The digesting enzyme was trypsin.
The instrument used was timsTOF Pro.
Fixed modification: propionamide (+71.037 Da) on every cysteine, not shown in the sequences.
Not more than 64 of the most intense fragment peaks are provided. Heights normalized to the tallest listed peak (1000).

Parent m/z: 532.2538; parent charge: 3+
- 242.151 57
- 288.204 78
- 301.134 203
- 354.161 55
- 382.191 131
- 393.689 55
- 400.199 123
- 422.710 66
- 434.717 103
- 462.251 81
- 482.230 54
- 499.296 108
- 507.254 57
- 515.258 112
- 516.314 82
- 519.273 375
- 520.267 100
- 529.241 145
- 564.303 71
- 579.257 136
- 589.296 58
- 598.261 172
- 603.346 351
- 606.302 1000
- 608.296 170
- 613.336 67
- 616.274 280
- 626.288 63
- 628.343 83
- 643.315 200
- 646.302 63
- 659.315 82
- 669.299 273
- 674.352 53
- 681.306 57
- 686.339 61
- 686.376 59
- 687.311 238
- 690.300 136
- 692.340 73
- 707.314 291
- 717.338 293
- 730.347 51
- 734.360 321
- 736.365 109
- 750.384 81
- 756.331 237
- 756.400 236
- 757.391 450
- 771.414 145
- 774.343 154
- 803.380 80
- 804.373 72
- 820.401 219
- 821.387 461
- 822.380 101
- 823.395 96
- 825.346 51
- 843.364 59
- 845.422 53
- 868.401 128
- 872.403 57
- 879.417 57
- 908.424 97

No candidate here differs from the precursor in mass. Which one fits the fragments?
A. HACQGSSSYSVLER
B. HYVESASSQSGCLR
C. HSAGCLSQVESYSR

B - HYVESASSQSGCLR. Matched fragment ions of the b and y series: 3 for A, 13 for B and 2 for C.

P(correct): 0.99
Peak annotations:
y2	288.204
b2	301.134
b3-18	382.191
b3	400.199
y3	462.251
y4	519.273
b4	529.241
y5	606.302
b5	616.274
a6	659.315
b6-18	669.299
b6	687.311
y6-17	717.338
y6	734.360
b7-18	756.331
b7	774.343
y7-18	803.380
y7-17	804.373
y7	821.387
b8-18	843.364
y8	908.424